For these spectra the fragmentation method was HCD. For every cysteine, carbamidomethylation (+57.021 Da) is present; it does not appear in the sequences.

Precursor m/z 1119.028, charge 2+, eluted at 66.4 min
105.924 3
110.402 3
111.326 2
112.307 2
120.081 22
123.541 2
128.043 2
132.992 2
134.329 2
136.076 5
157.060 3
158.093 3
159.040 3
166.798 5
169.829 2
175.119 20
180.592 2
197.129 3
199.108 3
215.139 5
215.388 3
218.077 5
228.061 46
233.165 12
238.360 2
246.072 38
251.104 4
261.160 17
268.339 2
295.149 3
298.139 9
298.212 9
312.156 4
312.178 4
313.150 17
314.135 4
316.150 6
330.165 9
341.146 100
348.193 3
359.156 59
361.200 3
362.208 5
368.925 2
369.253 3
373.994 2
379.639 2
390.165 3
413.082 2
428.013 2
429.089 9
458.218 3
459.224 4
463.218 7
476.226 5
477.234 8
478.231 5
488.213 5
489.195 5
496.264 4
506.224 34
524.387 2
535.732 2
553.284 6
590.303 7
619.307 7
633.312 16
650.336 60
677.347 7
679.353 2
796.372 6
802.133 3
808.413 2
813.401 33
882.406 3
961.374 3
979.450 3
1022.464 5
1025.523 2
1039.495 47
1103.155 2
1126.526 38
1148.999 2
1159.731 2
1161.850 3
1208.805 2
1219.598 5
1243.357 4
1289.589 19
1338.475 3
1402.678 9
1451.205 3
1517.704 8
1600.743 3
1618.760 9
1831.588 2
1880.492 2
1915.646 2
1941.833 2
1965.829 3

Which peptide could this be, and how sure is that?
(+43.01)-N(+0.98)SLFLTDLYSPEYPGPSHR
Posterior probability: 99%
Other contenders: nothing close

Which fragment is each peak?
m/z 341.146: b3-H2O
m/z 650.336: y6
m/z 359.156: b3
m/z 1039.495: y9
m/z 228.061: b2-H2O
m/z 246.072: b2
m/z 1126.526: y10
m/z 506.224: b4
m/z 813.401: y7
m/z 120.081: F immonium
m/z 175.119: y1
m/z 1289.589: y11
m/z 261.160: internal-LF
m/z 633.312: y6-NH3
m/z 233.165: internal-LF-CO
m/z 330.165: internal-LTD
m/z 1402.678: y12
m/z 1618.760: y14
m/z 477.234: internal-FLTD
m/z 1517.704: y13
m/z 619.307: b5
m/z 796.372: y7-NH3
m/z 553.284: y5
m/z 476.226: internal-PGPSH
m/z 478.231: a4
m/z 488.213: b4-H2O
m/z 215.139: internal-LT
m/z 1022.464: y9-NH3
m/z 362.208: internal-FLT
m/z 218.077: a2
m/z 136.076: Y immonium
m/z 489.195: b4-NH3
m/z 312.156: internal-LTD-H2O
m/z 496.264: y4
m/z 314.135: internal-SPE
m/z 251.104: internal-YS
m/z 312.178: y2
m/z 159.040: b1
m/z 348.193: internal-SLF
m/z 295.149: y2-NH3
m/z 1600.743: y14-H2O
m/z 390.165: internal-PEY
m/z 158.093: y1-NH3
m/z 197.129: internal-LT-H2O

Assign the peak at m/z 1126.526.
You are looking at y10 at m/z 1126.526, which corresponds to the last 10 residues (SPEYPGPSHR), charge 1+.

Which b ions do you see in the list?
b1, b2, b3, b4 and b5.

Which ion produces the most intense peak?
The ion b3-H2O gives the peak at m/z 341.146; it corresponds to the first 3 residues (NSL), charge 1+ after loss of water.

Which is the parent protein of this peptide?
Septin-7 (SEPTIN7, Q16181), residues 68 to 86.